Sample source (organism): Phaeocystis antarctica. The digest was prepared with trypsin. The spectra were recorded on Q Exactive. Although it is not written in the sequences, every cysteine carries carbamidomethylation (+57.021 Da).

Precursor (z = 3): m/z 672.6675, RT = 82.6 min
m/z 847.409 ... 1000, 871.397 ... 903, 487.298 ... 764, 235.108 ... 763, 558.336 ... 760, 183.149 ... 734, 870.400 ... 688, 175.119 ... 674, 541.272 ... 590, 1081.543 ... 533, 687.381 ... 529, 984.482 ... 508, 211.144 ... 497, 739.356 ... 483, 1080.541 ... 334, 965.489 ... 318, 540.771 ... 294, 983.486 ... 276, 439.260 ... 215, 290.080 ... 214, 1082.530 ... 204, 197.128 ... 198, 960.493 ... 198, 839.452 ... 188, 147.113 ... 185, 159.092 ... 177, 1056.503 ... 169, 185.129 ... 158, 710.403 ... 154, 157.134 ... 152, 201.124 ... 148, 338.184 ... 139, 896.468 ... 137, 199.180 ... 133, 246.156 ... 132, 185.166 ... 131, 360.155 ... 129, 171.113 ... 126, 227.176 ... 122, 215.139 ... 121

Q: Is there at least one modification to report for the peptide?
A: No, there is none to report.

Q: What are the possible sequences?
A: VPVLETAEGCICEAGAIAR
Conf.: near certain, 99%
Other contenders: none in contention

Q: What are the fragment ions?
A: 175.12 (y1); 197.13 (b2); 246.16 (y2); 487.30 (y5); 558.34 (y6); 687.38 (y7); 710.40 (b7); 839.45 (b8); 847.41 (y8); 896.47 (b9); 960.49 (y9); 1056.50 (b10)